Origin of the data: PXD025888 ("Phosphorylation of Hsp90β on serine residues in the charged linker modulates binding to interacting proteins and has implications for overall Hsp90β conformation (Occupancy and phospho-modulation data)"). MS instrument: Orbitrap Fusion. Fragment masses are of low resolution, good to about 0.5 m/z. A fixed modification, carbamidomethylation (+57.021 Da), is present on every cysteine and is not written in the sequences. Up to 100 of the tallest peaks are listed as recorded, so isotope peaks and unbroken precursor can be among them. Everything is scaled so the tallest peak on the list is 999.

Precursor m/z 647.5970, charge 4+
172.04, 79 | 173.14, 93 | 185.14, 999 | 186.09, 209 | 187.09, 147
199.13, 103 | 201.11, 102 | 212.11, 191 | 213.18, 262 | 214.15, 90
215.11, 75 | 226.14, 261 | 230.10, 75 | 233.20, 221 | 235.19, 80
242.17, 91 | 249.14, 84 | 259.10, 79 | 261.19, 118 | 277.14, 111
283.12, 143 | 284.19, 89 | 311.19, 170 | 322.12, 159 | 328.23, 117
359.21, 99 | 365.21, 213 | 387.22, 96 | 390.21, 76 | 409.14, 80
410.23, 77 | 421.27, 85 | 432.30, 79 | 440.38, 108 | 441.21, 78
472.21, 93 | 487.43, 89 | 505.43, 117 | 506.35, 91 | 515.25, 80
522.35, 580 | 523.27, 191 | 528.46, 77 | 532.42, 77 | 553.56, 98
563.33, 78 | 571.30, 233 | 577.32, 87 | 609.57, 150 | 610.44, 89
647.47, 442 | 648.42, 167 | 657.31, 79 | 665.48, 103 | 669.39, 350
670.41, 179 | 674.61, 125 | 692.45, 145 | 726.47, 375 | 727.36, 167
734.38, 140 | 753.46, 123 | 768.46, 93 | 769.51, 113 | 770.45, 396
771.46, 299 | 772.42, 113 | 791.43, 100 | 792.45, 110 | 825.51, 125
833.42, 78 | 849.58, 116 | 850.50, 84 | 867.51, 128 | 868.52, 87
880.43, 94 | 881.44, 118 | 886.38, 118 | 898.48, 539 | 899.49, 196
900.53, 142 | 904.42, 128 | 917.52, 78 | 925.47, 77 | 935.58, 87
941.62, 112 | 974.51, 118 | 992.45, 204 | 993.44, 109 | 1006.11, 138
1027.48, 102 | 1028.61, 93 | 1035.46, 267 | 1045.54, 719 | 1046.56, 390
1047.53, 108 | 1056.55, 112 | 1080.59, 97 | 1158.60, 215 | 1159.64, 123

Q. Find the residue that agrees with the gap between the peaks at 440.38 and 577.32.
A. The separation is 136.94, consistent with histidine (H) at residue mass 137.06.

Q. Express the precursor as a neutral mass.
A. Neutral mass: 2586.359 Da; formula: (m/z − 1.00728) × 4.

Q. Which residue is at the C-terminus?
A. Arginine, written R.

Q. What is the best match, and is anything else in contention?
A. VIVQHPETVGSGPQLFQTFTVHR(+10.01) 0.99

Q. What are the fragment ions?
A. 185.14 y1 | 213.18 b2 | 322.12 y2 | 421.27 y3 | 440.38 b4 | 522.35 y4 | 523.27 y4 isotope | 577.32 b5 | 657.31 b6-NH3 | 669.39 y5 | 670.41 y5 isotope | 692.45 y11++ | 770.45 y6 | 833.42 y15-H2O++ | 880.43 y7-H2O | 881.44 y7-NH3 | 898.48 y7 | 899.49 y7 isotope | 904.42 b8 | 1006.11 y18++ | 1045.54 y8 | 1046.56 y8 isotope | 1158.60 y9 | 1159.64 y9 isotope